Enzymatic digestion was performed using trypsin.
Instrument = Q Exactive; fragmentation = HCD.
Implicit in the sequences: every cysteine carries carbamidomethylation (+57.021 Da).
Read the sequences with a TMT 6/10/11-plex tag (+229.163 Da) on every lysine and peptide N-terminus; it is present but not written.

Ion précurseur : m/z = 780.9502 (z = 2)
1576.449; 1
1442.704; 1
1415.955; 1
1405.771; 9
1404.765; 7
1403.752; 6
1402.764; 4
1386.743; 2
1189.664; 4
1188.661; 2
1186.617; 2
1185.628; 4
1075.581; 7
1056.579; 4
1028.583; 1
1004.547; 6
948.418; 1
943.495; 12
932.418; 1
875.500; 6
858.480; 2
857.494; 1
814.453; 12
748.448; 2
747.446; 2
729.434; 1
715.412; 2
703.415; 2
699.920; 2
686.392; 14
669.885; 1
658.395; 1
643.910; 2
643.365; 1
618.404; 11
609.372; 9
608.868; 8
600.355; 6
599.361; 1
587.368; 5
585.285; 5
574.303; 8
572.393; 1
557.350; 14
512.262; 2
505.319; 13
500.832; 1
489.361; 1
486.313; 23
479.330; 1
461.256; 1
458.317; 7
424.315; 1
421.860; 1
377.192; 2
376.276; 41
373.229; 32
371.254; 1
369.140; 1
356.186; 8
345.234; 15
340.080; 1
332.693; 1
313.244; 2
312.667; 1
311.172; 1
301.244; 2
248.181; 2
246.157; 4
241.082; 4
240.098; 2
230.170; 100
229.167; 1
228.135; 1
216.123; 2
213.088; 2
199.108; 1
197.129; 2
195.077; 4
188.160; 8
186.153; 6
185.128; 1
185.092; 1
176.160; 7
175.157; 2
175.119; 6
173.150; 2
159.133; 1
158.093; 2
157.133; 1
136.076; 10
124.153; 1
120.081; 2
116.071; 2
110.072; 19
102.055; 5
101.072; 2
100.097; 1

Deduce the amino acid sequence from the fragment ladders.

The precursor ion at m/z 780.9502 carries charge 2+, so its neutral mass is 1559.886 Da.

y series from the C-terminal end, starting value H2O + H+ (19.018):
y1 376.276: +357.258 = K(+229.16)
y2 505.319: +129.043 = E
y3 618.404: +113.085 = L/I
y4 747.446: +129.042 = E
y5 875.500: +128.054 = Q
y6 1004.547: +129.047 = E
y7 1075.581: +71.034 = A
y8 1188.661: +113.080 = L/I
From the final y ion to the full peptide (MH+): 372.23 = E(+14.02) with the terminal +229.16

For the b series, read from the N-terminus and start from a proton (1.007):
b1 373.229: +372.222 = E(+14.02) with the terminal +229.16
b2 486.313: +113.084 = L/I
b3 557.350: +71.037 = A
b4 686.392: +129.042 = E
b5 814.453: +128.061 = Q
b6 943.495: +129.042 = E
b7 1056.579: +113.084 = L/I
b8 1185.628: +129.049 = E
From the final b ion to the full peptide (MH+, water subtracted): 357.25 = K(+229.16)

Calculated mass 1559.881 Da; matched peptide E[+14.0157]LAEQELEK. Telling L from I takes more than these masses.

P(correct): 90%
Assignments: {"101.072": "Q immonium", "102.055": "E immonium", "157.133": "int(LA-CO)", "185.128": "int(LA)", "230.170": "whole tag", "345.234": "a1", "373.229": "b1", "376.276": "y1", "458.317": "a2", "486.313": "b2", "505.319": "y2", "557.350": "b3", "618.404": "y3", "658.395": "a4", "686.392": "b4", "729.434": "y4-H2O", "747.446": "y4", "814.453": "b5", "857.494": "y5-H2O", "858.480": "y5-NH3", "875.500": "y5", "943.495": "b6", "1004.547": "y6", "1028.583": "a7", "1056.579": "b7", "1075.581": "y7", "1185.628": "b8", "1188.661": "y8"}